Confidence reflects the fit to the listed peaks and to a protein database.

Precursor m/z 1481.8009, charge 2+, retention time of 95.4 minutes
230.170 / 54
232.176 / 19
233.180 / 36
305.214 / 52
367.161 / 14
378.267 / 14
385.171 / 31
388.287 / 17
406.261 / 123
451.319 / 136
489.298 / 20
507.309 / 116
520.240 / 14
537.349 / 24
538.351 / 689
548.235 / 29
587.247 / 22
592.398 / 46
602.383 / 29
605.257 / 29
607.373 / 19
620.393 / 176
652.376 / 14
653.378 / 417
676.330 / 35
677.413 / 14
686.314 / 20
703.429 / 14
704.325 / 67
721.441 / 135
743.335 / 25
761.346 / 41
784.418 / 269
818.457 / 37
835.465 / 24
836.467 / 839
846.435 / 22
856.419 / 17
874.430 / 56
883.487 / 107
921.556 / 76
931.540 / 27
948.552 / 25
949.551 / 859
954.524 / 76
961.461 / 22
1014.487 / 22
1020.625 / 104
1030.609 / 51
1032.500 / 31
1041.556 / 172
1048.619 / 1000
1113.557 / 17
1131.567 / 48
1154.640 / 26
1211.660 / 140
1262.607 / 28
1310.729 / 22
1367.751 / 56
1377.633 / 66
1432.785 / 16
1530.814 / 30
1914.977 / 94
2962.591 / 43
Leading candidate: [TMTpro]-TTLTDLVPGTEYGVGISAVMN[Deamidated]SK[TMTpro] (0.99)
Mods: a TMTpro tag on the N-terminus, deamidation on N21 and a TMTpro tag on K23; Molecular formula: C118[13C]14H218N26[15N]4O43S; Calculated monoisotopic mass: 2961.5866 Da; Protein's organism: Rattus norvegicus
Assigned peaks:
230.170 / 54 ?
232.176 / 19 ?
233.180 / 36 ?
305.214 / 52 whole tag
367.161 / 14 ?
378.267 / 14 a1+
385.171 / 31 PGTE internal
388.287 / 17 ?
406.261 / 123 b1+
451.319 / 136 y1+
489.298 / 20 b2-H2O+
507.309 / 116 b2+
520.240 / 14 ?
537.349 / 24 ?
538.351 / 689 y2+
548.235 / 29 PGTEY internal
587.247 / 22 ?
592.398 / 46 a3+
602.383 / 29 b3-H2O+
605.257 / 29 PGTEYG internal
607.373 / 19 ?
620.393 / 176 b3+
652.376 / 14 ?
653.378 / 417 y3+
676.330 / 35 ?
677.413 / 14 ?
686.314 / 20 ?
703.429 / 14 b4-H2O+
704.325 / 67 ?
721.441 / 135 b4+
743.335 / 25 ?
761.346 / 41 ?
784.418 / 269 y4+
818.457 / 37 b5-H2O+
835.465 / 24 ?
836.467 / 839 b5+
846.435 / 22 ?
856.419 / 17 ?
874.430 / 56 ?
883.487 / 107 y5+
921.556 / 76 a6+
931.540 / 27 b6-H2O+
948.552 / 25 ?
949.551 / 859 b6+
954.524 / 76 y6+
961.461 / 22 ?
1014.487 / 22 ?
1020.625 / 104 a7+
1030.609 / 51 b7-H2O+
1032.500 / 31 ?
1041.556 / 172 y7+
1048.619 / 1000 b7+
1113.557 / 17 ?
1131.567 / 48 ?
1154.640 / 26 y8+
1211.660 / 140 y9+
1262.607 / 28 ?
1310.729 / 22 y10+
1367.751 / 56 y11+
1377.633 / 66 ?
1432.785 / 16 b11+
1530.814 / 30 y12+
1914.977 / 94 y16+
2962.591 / 43 precursor+

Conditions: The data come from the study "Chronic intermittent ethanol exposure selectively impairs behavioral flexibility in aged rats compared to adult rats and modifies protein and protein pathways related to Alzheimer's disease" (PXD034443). The sample material stems from Rattus norvegicus. Conditions of this sample: material: hippocampus; time: aged (70 weeks old at start); tmt mix: ethanol gavage and water gavage rats; fraction: 17. Cleavage enzyme: trypsin. Note that the instrument was Q Exactive HF.